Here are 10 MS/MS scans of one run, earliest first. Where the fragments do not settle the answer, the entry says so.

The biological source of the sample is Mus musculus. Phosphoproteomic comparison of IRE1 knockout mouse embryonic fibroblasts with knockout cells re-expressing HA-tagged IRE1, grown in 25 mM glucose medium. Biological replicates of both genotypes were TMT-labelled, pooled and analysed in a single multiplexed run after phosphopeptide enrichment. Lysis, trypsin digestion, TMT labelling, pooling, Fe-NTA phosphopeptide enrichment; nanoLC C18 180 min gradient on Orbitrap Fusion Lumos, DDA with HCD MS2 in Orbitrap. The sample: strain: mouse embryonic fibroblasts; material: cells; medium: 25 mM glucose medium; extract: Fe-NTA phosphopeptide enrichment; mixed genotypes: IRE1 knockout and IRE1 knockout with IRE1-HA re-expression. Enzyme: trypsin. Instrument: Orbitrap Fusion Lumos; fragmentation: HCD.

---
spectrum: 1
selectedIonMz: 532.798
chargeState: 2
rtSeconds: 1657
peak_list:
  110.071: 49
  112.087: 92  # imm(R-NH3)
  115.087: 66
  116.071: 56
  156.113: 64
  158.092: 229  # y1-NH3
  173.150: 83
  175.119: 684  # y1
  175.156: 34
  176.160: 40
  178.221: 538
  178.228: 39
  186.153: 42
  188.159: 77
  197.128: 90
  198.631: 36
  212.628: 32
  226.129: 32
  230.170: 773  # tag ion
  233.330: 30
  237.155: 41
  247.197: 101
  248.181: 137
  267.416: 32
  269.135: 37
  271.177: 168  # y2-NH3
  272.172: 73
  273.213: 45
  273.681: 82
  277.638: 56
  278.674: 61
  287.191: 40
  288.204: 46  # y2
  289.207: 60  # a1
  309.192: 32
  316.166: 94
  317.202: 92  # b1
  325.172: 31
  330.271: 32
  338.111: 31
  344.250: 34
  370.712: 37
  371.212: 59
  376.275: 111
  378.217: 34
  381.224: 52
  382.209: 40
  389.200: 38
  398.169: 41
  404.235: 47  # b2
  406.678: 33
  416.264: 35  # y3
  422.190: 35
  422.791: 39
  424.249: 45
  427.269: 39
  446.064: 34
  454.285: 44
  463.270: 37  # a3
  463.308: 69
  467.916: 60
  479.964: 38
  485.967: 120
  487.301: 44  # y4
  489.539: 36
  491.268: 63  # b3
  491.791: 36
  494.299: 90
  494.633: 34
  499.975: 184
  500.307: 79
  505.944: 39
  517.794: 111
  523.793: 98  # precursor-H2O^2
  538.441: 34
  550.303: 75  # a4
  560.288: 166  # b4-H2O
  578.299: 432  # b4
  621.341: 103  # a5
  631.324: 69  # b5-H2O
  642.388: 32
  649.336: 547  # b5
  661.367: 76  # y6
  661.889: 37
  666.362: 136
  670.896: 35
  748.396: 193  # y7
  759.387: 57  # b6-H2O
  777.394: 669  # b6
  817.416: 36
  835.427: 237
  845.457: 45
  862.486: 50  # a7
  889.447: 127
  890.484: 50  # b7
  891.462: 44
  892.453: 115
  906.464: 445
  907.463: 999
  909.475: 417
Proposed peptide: [+229.1629]-SSSSAQLR
Chance of being right: 0.99
Calculated mass: 1063.5825 Da; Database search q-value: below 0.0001

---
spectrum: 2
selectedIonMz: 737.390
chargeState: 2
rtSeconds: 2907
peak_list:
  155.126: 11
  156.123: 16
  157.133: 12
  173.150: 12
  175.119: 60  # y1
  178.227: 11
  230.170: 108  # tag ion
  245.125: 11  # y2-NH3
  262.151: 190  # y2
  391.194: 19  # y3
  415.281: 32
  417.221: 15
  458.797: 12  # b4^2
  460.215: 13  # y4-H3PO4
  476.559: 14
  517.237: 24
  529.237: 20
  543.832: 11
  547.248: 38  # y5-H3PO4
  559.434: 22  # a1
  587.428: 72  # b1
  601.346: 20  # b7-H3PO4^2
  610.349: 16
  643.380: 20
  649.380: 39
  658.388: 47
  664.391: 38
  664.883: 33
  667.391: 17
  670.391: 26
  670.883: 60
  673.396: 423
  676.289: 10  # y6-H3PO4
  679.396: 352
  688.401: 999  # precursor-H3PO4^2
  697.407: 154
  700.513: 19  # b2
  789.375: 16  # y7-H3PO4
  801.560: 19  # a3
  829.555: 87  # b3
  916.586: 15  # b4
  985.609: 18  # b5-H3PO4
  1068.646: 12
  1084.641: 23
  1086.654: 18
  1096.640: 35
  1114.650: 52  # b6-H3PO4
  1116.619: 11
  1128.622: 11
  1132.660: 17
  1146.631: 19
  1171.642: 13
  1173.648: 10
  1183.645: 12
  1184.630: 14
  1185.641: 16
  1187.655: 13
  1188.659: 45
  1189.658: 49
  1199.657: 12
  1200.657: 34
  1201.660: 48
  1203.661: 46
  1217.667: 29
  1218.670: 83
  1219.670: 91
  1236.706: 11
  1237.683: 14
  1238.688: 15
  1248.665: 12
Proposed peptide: [+229.1629]-K[+229.1629]LESS[+79.9663]ESR
Chance of being right: 0.99
Calculated mass: 1472.7642 Da

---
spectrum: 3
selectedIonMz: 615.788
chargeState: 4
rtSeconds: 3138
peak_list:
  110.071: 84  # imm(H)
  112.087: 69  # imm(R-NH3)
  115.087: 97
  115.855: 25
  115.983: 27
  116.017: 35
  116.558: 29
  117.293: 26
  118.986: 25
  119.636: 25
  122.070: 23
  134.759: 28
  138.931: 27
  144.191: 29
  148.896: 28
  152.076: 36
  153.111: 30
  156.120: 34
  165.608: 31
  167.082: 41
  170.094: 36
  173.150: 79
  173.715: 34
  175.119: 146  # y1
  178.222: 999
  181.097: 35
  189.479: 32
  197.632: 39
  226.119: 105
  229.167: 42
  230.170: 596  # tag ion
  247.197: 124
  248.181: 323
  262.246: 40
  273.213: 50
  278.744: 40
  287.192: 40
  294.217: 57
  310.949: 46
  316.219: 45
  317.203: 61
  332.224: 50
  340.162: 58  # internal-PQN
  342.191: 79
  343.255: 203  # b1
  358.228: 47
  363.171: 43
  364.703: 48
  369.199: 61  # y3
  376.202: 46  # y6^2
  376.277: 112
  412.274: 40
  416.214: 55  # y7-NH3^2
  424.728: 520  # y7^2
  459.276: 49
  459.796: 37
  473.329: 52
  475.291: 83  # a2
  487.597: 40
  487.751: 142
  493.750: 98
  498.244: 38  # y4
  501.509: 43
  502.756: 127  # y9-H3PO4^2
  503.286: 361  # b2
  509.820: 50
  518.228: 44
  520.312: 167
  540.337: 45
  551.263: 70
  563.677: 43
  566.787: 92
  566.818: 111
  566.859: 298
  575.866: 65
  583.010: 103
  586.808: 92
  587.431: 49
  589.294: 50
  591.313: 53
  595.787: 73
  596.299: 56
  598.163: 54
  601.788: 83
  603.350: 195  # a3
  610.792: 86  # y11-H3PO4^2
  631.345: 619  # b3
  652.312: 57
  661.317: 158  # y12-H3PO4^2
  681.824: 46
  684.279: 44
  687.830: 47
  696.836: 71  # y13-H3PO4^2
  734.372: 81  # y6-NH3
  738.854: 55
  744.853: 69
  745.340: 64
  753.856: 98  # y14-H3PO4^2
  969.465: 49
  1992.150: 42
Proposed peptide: [+229.1629]-LC[+57.0215]QPQNATTDSS[+79.9663]PPREHGR
Chance of being right: 0.80
Close rivals: [+229.1629]-LC[+57.0215]QPQNATTDS[+79.9663]SPPREHGR (0.15)

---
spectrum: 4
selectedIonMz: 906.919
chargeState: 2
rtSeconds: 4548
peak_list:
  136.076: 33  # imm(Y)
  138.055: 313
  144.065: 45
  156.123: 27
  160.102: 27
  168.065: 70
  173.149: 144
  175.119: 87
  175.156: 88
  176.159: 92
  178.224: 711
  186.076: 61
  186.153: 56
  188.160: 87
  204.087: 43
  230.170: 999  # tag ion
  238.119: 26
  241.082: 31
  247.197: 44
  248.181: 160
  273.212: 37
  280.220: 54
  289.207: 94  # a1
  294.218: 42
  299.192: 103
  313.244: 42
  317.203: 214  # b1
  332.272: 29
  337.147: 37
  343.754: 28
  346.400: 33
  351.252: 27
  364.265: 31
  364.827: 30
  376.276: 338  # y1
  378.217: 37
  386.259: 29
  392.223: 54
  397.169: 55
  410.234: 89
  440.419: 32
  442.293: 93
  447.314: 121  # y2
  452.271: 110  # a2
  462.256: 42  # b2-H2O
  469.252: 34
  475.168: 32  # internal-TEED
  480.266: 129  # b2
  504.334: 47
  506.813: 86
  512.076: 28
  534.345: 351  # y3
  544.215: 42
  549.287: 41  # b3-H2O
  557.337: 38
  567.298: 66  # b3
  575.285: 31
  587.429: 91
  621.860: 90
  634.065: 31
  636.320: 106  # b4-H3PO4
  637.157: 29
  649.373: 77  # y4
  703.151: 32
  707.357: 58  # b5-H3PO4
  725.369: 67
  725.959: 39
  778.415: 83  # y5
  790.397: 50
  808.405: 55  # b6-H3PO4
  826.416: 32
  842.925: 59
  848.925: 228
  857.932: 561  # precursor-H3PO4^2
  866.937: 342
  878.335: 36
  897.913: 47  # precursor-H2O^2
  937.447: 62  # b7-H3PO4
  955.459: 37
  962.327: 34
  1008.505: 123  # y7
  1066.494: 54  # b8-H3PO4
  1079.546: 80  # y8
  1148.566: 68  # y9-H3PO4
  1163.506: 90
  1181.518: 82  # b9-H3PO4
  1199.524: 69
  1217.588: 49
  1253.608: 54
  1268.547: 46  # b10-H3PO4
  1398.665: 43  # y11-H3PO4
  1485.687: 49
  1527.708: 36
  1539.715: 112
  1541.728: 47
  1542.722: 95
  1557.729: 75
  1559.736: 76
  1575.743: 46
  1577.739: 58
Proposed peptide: [+229.1629]-SYSS[+79.9663]ATEEDSAK[+229.1629]
Chance of being right: 0.98
Calculated mass: 1811.8232 Da; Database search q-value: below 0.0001

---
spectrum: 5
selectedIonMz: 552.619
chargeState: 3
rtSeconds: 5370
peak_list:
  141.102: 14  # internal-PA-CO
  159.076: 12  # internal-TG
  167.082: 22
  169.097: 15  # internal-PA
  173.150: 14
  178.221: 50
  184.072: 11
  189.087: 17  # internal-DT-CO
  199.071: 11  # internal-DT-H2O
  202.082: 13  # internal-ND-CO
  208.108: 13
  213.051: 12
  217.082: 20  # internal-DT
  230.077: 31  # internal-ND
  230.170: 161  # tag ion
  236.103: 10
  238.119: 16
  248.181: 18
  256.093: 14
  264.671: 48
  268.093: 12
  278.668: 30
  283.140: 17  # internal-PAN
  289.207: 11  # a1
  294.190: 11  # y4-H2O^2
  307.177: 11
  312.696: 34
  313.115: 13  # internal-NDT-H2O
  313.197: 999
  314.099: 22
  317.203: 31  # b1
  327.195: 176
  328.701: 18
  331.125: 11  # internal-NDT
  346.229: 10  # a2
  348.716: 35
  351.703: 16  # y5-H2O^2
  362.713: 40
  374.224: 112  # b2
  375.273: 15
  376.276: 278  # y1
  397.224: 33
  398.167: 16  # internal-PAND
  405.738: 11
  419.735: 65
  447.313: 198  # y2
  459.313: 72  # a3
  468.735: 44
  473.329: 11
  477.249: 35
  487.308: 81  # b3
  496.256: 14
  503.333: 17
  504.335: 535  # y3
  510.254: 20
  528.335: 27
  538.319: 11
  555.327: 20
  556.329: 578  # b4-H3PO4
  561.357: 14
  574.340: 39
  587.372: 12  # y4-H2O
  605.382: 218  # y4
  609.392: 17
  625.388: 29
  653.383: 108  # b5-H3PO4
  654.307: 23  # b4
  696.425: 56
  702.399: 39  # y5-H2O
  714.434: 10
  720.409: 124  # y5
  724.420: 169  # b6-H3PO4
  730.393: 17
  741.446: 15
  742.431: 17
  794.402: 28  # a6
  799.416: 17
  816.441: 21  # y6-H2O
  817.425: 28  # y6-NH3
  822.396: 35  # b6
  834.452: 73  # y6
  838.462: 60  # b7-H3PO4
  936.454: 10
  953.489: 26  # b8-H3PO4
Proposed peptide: [+229.1629]-SGLS[+79.9663]PANDTGAK[+229.1629]
Chance of being right: 0.99
Calculated mass: 1654.8333 Da; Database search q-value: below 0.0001

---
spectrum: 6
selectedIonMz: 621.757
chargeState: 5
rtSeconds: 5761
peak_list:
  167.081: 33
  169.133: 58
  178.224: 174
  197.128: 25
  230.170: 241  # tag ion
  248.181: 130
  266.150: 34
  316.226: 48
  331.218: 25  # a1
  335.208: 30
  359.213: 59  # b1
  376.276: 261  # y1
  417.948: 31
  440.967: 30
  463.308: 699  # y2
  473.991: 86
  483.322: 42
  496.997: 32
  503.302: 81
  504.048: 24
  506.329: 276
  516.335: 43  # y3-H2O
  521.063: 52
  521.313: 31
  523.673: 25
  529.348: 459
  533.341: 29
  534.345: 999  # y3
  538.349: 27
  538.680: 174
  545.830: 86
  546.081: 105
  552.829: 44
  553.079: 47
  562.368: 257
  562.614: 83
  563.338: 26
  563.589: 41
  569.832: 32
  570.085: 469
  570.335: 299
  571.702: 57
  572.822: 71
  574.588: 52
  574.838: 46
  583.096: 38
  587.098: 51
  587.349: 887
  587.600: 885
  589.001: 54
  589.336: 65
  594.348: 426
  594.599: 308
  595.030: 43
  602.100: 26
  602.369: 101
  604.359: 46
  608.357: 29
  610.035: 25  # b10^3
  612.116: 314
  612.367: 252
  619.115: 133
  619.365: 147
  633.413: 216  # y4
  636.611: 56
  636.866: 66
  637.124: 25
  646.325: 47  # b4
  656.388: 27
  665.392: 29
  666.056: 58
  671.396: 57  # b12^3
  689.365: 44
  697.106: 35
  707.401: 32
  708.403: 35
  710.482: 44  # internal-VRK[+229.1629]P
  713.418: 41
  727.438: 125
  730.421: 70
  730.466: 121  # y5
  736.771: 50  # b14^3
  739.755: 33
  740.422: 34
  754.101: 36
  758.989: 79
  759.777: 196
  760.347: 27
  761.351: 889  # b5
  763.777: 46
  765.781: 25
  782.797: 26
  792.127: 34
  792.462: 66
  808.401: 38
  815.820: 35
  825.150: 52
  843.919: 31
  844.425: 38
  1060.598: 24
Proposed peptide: [+229.1629]-ETGEDVRK[+229.1629]PK[+229.1629]PSPVS[+79.9663]PVASK[+229.1629]
Chance of being right: 0.50
Close rivals: [+229.1629]-ETGEDVRK[+229.1629]PK[+229.1629]PS[+79.9663]PVSPVASK[+229.1629] (0.50)

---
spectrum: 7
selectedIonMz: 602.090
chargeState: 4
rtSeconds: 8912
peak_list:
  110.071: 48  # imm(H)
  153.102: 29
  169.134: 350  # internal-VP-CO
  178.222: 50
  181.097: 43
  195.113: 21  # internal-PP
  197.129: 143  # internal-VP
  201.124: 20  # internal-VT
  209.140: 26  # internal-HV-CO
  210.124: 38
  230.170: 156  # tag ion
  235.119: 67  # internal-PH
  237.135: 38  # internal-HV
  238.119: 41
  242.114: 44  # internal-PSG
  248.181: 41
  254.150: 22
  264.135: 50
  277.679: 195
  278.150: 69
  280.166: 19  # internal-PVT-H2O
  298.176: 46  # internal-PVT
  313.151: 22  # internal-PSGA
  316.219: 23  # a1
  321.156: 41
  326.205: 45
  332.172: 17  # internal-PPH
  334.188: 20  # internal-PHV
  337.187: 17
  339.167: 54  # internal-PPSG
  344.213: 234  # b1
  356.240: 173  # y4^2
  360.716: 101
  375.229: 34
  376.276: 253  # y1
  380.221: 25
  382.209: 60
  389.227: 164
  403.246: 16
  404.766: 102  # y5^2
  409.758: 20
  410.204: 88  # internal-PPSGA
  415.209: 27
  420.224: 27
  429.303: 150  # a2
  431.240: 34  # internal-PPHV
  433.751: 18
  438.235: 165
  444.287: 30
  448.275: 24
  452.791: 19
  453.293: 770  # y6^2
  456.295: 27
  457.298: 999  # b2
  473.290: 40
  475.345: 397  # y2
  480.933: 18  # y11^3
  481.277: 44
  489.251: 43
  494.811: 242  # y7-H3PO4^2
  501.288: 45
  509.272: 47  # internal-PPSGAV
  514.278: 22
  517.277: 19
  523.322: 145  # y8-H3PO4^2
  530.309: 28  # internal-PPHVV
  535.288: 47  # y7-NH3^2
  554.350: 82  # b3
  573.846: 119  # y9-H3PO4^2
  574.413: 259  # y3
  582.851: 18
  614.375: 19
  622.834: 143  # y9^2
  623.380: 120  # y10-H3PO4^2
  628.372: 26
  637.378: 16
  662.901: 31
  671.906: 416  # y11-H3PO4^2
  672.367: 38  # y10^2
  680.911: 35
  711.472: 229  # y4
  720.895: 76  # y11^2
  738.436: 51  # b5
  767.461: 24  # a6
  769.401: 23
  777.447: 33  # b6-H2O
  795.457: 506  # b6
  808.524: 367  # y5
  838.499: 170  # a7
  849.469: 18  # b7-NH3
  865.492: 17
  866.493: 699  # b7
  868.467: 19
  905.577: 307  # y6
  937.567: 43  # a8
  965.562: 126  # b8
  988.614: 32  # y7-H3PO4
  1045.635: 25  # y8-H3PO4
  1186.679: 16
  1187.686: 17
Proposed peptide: [+229.1629]-NLPPSGAVPVTGT[+79.9663]PPHVVK[+229.1629]
Chance of being right: 0.99
Calculated mass: 2404.3285 Da

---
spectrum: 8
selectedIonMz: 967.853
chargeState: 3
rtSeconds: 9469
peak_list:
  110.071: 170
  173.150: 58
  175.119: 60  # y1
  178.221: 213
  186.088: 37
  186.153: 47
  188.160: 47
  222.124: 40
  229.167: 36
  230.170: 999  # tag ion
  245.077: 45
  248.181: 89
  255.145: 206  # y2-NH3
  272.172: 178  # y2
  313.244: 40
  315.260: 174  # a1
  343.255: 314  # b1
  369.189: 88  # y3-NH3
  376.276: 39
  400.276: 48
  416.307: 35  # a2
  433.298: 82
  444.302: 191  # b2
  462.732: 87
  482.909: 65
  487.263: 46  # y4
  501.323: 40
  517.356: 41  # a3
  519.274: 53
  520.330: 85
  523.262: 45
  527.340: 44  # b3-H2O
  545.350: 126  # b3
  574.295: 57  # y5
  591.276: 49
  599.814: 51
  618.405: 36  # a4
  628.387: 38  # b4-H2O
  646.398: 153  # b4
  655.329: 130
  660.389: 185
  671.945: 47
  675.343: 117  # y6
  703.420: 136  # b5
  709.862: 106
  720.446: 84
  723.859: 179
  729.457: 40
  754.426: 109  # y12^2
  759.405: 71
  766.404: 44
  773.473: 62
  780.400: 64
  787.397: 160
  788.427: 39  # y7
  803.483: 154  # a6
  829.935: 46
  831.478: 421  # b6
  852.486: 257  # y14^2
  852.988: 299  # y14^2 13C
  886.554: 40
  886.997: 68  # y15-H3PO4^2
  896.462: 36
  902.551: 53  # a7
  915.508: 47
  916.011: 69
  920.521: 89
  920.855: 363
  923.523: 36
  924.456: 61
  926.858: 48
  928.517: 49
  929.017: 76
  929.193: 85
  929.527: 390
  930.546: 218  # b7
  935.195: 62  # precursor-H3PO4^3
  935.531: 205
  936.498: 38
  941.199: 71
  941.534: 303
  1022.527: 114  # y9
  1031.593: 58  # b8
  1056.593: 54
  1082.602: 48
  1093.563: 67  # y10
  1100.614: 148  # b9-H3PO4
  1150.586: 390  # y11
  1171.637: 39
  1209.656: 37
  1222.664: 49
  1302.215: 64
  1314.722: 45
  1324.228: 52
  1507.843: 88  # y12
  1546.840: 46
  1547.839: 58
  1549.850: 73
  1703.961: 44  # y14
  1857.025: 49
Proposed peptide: [+229.1629]-LTTTGQVTS[+79.9663]PVK[+229.1629]GASFITSTNPR
Chance of being right: 0.99
Calculated mass: 2900.5414 Da; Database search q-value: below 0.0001

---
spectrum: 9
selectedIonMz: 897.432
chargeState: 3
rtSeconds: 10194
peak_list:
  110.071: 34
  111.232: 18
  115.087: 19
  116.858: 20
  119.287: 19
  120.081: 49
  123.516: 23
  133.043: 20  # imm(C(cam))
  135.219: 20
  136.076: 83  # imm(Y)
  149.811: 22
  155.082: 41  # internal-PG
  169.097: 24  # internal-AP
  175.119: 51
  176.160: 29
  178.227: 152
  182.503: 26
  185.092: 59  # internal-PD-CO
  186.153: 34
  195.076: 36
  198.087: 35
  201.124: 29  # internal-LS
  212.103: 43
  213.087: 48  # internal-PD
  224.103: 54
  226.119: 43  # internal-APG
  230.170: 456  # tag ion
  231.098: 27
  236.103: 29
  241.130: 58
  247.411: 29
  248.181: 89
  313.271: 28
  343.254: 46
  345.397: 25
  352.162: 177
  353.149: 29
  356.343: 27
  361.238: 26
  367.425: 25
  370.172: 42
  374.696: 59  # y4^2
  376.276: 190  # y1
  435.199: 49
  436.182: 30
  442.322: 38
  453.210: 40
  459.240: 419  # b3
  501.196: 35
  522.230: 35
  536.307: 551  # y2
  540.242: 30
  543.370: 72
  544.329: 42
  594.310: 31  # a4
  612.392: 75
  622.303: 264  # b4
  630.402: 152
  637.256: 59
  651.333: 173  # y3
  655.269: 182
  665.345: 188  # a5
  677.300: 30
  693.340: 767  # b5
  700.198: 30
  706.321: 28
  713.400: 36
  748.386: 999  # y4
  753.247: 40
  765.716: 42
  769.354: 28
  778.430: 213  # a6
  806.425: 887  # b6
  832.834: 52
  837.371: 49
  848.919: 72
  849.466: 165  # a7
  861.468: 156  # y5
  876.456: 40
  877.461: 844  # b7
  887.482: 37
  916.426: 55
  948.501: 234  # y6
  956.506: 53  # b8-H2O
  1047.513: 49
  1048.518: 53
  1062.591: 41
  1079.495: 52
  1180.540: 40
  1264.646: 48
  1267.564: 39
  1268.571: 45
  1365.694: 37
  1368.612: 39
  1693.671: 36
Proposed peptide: [+229.1629]-GGDYALAPGS[+79.9663]QTSDLSLPDC[+57.0215]K[+229.1629]
Chance of being right: 0.50
Close rivals: [+229.1629]-GGDYALAPGSQTS[+79.9663]DLSLPDC[+57.0215]K[+229.1629] (0.30); [+229.1629]-GGDYALAPGSQT[+79.9663]SDLSLPDC[+57.0215]K[+229.1629] (0.20)

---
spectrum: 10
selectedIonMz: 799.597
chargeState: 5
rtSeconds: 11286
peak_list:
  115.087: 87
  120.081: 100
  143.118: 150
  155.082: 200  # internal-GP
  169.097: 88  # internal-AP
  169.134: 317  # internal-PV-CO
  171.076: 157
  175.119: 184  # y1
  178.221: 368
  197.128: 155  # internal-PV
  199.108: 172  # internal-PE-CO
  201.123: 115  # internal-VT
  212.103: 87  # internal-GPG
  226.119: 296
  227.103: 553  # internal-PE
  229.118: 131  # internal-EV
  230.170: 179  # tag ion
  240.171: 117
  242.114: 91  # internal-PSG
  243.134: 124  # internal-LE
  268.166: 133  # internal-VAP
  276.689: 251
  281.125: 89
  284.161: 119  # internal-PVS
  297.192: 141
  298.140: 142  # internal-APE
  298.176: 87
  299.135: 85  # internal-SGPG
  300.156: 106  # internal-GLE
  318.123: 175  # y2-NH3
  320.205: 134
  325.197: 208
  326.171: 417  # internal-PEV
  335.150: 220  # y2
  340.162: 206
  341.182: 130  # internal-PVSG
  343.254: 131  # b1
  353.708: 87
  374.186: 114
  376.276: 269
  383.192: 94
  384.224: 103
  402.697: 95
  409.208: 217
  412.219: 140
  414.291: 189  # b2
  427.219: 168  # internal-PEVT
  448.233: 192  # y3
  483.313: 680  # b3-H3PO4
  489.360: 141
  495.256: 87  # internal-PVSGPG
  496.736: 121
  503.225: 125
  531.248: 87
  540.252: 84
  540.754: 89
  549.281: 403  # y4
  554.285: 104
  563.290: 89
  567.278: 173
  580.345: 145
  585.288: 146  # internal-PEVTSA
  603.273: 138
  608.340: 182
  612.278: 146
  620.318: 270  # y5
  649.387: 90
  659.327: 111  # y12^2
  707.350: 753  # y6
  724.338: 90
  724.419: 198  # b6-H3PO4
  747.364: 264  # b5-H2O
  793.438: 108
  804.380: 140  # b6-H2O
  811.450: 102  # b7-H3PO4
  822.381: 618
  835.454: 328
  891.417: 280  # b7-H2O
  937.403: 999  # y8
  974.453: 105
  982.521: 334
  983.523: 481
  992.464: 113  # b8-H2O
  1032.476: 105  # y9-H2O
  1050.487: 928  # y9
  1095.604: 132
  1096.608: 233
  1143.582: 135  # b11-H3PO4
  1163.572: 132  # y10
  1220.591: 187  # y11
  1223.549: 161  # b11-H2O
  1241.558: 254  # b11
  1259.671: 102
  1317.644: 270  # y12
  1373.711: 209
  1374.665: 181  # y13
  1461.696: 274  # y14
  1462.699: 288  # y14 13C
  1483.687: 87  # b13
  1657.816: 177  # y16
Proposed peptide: [+229.1629]-LAS[+79.9663]PSGSTSSGLEVVAPEVTSAPVSGPGILDDSATIC[+57.0215]R
Chance of being right: 0.99
Calculated mass: 3992.9493 Da; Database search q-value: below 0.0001